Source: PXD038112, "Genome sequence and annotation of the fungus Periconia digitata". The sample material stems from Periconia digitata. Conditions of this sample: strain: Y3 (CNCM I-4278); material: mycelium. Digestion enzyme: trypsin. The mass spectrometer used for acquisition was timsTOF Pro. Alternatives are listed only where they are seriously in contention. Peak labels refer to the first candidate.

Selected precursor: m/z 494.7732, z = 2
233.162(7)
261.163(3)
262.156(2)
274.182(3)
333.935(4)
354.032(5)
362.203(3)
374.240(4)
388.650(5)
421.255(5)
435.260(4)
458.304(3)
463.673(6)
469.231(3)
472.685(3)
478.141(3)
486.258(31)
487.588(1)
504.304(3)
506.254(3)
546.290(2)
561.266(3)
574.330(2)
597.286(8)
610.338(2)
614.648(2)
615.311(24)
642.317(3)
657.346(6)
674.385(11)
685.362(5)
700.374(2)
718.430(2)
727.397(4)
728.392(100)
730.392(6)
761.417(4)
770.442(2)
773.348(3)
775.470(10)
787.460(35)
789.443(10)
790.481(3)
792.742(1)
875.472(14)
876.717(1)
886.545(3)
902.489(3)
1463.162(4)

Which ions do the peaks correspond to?
274.182,y_2
486.258,y_4
615.311,y_5
728.392,y_6
875.472,y_7
261.163,b_2
374.240,b_3
233.162,a_2

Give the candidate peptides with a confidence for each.
LFLEPDVR
Posterior probability: 0.98

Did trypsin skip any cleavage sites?
There are none.